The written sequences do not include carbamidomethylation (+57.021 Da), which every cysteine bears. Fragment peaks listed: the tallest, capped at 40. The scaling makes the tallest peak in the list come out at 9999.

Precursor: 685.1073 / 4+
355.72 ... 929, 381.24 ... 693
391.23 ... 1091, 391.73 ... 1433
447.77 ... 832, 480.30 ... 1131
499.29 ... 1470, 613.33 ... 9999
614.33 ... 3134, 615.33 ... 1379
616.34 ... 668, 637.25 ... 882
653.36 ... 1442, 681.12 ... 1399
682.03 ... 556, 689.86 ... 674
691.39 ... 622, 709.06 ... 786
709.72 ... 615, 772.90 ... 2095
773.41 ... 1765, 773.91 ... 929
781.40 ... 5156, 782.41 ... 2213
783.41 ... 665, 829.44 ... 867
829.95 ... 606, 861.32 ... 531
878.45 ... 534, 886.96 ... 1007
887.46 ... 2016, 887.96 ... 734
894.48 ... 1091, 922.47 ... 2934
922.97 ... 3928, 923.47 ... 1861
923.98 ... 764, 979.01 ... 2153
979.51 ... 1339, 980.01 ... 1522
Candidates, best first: {"RNIDNPALADIYTEHAHQVVVAKY": "near certain, 99%"}
Mods: none; Chemical formula: C122H189N35O37; Bonds covered: 12 of 23; Protein match: WD repeat-containing protein 1 (WDR1, O75083); Location: 43-66; Neutral mass: 2736.400 Da; Residues whose order the peaks leave open: N2-D4, T13-V20, A22-Y24
Peak assignments: 355.72 (b6^2), 381.24 (y3), 391.23 (b7^2), 447.77 (b8^2), 480.30 (y4), 499.29 (b4), 613.33 (b5), 614.33 (b5 isotope), 653.36 (y17^3), 691.39 (y12^2), 709.06 (y19^3), 772.90 (y13^2), 781.40 (b7), 782.41 (b7 isotope), 829.44 (y14^2), 861.32 (y23^3), 886.96 (y15^2), 894.48 (b8), 922.47 (y16^2), 979.01 (y17^2)

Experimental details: The sample under study is from Homo sapiens. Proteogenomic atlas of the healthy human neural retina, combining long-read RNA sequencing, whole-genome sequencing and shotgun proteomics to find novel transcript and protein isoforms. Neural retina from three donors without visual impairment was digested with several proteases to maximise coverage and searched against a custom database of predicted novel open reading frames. Sample details: material: neural retina; clinical group: healthy (no visual impairment). Protein cleavage by chymotrypsin. What were the spectra measured on? timsTOF Pro 2. Fragment tolerance: 0.5 m/z.